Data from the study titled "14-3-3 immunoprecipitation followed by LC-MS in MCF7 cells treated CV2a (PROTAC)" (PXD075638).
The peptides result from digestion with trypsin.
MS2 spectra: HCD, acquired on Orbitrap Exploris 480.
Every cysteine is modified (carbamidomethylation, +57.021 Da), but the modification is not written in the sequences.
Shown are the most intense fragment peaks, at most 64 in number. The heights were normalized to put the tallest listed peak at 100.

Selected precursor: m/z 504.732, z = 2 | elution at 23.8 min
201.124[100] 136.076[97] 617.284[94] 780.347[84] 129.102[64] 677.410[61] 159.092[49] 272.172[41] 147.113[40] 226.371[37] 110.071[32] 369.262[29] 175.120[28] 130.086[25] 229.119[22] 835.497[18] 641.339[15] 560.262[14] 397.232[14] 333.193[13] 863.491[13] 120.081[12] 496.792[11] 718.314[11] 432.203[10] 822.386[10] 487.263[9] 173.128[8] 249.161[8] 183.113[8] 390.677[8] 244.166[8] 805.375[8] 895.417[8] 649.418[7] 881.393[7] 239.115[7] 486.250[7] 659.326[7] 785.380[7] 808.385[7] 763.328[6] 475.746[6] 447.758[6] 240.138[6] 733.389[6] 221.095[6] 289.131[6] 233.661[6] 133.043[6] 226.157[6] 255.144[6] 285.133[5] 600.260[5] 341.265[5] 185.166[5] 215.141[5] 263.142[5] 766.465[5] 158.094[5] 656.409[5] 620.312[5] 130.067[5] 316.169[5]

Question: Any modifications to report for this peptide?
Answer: No, there is none to report.

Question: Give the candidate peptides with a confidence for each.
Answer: DLYGQCPR [99%]

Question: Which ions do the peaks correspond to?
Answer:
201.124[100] [a2] 136.076[97] [immonium Y] 617.284[94] [y5] 780.347[84] [y6] 129.102[64] [?] 677.410[61] [?] 159.092[49] [?] 272.172[41] [y2] 147.113[40] [?] 226.371[37] [?] 110.071[32] [?] 369.262[29] [?] 175.120[28] [y1] 130.086[25] [?] 229.119[22] [b2] 835.497[18] [?] 641.339[15] [?] 560.262[14] [y4] 397.232[14] [?] 333.193[13] [?] 863.491[13] [?] 120.081[12] [?] 496.792[11] [?] 718.314[11] [?] 432.203[10] [y3] 822.386[10] [?] 487.263[9] [?] 173.128[8] [?] 249.161[8] [?] 183.113[8] [?] 390.677[8] [y6^2+] 244.166[8] [?] 805.375[8] [?] 895.417[8] [?] 649.418[7] [?] 881.393[7] [?] 239.115[7] [?] 486.250[7] [?] 659.326[7] [?] 785.380[7] [?] 808.385[7] [?] 763.328[6] [y6-NH3] 475.746[6] [?] 447.758[6] [?] 240.138[6] [?] 733.389[6] [?] 221.095[6] [?] 289.131[6] [?] 233.661[6] [?] 133.043[6] [immonium C(cam)] 226.157[6] [?] 255.144[6] [y2-NH3] 285.133[5] [?] 600.260[5] [y5-NH3] 341.265[5] [?] 185.166[5] [?] 215.141[5] [?] 263.142[5] [?] 766.465[5] [?] 158.094[5] [y1-NH3] 656.409[5] [?] 620.312[5] [?] 130.067[5] [?] 316.169[5] [?]
Likely co-fragmented peptide: RVLPPNWK (2+, m/z 505.30): 147.113: y1, 333.193: y2, 369.262: b3, 641.339: y5, 677.410: b6, 863.491: b7